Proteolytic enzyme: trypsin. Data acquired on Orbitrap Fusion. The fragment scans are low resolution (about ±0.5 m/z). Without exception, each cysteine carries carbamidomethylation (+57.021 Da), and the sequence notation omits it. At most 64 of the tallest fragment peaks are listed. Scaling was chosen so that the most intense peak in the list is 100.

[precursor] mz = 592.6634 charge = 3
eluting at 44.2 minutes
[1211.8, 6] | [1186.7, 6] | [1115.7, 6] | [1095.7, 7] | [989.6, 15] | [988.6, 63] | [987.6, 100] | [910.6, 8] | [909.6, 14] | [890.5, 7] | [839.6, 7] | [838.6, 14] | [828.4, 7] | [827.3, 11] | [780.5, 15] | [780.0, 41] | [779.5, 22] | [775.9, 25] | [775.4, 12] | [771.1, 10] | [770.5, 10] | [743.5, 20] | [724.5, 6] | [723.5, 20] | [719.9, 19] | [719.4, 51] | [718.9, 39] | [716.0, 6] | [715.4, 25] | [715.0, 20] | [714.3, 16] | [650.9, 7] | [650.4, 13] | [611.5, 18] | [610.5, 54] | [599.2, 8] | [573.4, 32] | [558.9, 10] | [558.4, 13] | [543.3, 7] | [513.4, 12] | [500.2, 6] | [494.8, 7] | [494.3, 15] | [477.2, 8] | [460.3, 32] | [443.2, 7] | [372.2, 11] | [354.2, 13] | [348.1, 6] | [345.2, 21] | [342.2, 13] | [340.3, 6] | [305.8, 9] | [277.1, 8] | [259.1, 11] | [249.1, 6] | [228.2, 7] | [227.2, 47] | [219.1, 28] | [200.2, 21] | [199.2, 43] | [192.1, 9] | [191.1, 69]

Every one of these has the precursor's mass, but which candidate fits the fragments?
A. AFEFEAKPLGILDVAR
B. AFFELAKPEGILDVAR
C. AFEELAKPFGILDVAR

C, AFEELAKPFGILDVAR. The number of matched b and y ions is 12 for A, 9 for B and 18 for C.

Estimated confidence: 99%
Identified fragments:
a2 191.1
b2 219.1
y3 345.2
b3 348.1
y4-NH3 443.2
y4 460.3
b4 477.2
y9++ 494.3
y10++ 558.4
y5 573.4
y13++ 715.4
y7 743.5
y14-H2O++ 770.5
y14++ 779.5
y8 890.5
y9 987.6
y9 13C 988.6
y10 1115.7
y11 1186.7